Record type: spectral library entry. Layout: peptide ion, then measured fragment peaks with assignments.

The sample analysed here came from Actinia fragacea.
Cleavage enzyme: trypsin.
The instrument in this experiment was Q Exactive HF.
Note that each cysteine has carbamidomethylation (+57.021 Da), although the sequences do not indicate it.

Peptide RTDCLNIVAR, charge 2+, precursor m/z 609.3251
101.07  32
110.07  22
120.08  18
129.07  11
129.10  62
130.09  12
133.04  8 [immonium C(cam)]
136.08  32
143.12  8
147.11  34
157.11  9 [y1-H2O]
158.09  8 [y1-NH3]
171.11  9
175.12  56 [y1]
185.16  27
186.09  9
195.09  7
201.12  10
210.38  11
213.16  11
215.14  11
226.12  10
229.13  11 [y2-NH3]
257.12  13
260.20  8
261.15  19
262.12  22
279.14  10
294.18  12
298.14  10
308.07  14
310.18  9
316.15  10
329.19  12
331.14  14
348.19  33
349.15  8
350.13  10
373.18  37 [b3]
375.17  10
439.17  34
462.23  9
476.28  10
494.23  8
587.31  8
592.27  13
600.32  11 [prec-H2O++]
600.81  100 [prec-NH3++]
760.34  22 [b6]
804.45  12
845.47  32 [y7]
873.42  14 [b7]
877.40  14
878.48  9
891.49  27
960.49  10 [y8]
962.52  23
972.48  11
988.44  14
1005.46  9
1015.53  12 [a9]
1043.53  20 [b9]
1044.52  7
1061.54  19 [y9]
Certainty: 0.99

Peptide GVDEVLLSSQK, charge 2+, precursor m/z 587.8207
101.07  17 [immonium Q]
102.05  7 [immonium E]
110.07  14
120.08  17
129.10  100 [a2]
130.09  5 [y1-NH3]
133.04  6
136.08  12
143.12  6
147.11  11 [y1]
157.10  37 [b2]
158.09  6
173.09  5
173.13  5 [internal LS-CO]
175.12  25
197.13  5
201.09  6
201.12  9 [internal LS]
210.63  8
211.14  6
215.14  9
216.10  8 [internal SQ]
217.08  9 [internal DE-CO]
229.12  8 [internal EV]
243.13  5
244.09  7
245.08  37 [internal DE]
258.14  7 [y2-NH3]
260.09  20
262.15  28
272.12  22 [b3]
275.17  7 [y2]
300.15  9
328.20  7
340.12  6
343.16  23
344.14  16 [internal VDE]
362.20  21 [y3]
373.17  6 [a4]
379.16  7
383.15  5 [b4-H2O]
385.21  7
401.16  19 [b4]
449.23  42 [y4]
453.21  6
457.23  8 [internal DEVL]
458.31  14
458.74  6
462.24  8
472.24  7
552.27  6
562.32  35 [y5]
569.34  15
599.30  8
639.30  7
656.32  36
675.40  60 [y6]
733.36  6
769.41  16
774.47  28 [y7]
877.43  5
903.51  12 [y8]
916.47  5
1018.54  41 [y9]
Certainty: 0.99

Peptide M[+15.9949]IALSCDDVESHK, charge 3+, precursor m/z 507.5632
102.05  18 [immonium E]
105.07  14
110.07  100 [immonium H]
116.02  22
120.08  24
129.10  68 [y1-H2O]
130.09  21 [y1-NH3]
133.04  30 [immonium C(cam)]
136.08  64
141.10  15
143.12  15
147.08  14
147.11  53 [y1]
156.08  16
157.13  53
169.13  48
175.12  43
182.08  39
183.15  16
185.13  33
185.16  76
187.11  17
193.10  12
209.99  32
213.16  44
229.10  12
233.13  77 [a2]
234.14  27
235.12  34
239.11  15
248.07  15
261.13  18 [b2]
262.12  13
266.16  14 [y2-H2O]
268.16  14 [b3-CH4SO]
270.18  15
272.17  17
284.17  17 [y2]
296.12  29
317.09  15
332.16  34 [b3]
339.17  14
371.20  31 [y3]
387.20  12
394.21  61
395.19  13
403.22  85
420.99  13
442.74  36
451.74  46
468.25  28
482.23  15 [y4-H2O]
495.20  15 [y8++]
499.28  19
500.24  55 [y4]
538.72  28 [y9++]
599.31  37 [y5]
668.37  30
700.36  18
714.34  33 [y6]
805.42  27
829.37  25 [y7]
989.39  17 [y8]
1076.43  39 [y9]
Certainty: 0.99